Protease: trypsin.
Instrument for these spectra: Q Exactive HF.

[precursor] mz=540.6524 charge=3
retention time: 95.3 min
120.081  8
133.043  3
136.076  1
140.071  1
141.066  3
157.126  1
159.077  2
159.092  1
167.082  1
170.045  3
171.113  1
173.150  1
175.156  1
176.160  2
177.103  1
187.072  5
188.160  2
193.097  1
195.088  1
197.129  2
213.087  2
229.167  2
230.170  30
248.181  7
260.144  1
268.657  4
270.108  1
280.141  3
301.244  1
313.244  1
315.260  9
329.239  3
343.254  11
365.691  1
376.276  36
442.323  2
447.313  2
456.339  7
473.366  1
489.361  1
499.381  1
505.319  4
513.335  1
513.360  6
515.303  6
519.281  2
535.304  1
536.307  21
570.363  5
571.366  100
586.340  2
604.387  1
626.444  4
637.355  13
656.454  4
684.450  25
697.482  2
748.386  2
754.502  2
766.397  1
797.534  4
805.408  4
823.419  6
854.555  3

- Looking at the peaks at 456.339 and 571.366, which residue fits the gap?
  Difference 115.027, in line with aspartate (D) (residue mass 115.027).

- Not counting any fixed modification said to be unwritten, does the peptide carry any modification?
  Yes, report a TMT 6/10/11-plex tag on the N-terminus, carbamidomethylation on C9 and a TMT 6/10/11-plex tag on K10.

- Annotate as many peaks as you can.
  Imm-C(cam) 133.043; int. GE-28 159.077; int. LG 171.113; int. GE 187.072; tag ion 230.170; y2-17^2 260.144; y2^2 268.657; a1 315.260; b1 343.254; y1 376.276; b2 456.339; y2-17 519.281; y2 536.307; b3 571.366; y3 637.355; a4 656.454; b4 684.450; y4-18 748.386; y4 766.397; b5 797.534; y5-18 805.408; y5 823.419; b6 854.555

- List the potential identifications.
  [+229.1629]-ILDILGETC[+57.0215]K[+229.1629]
Posterior probability: 0.99

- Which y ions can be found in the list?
  y1, y2, y3, y4 and y5.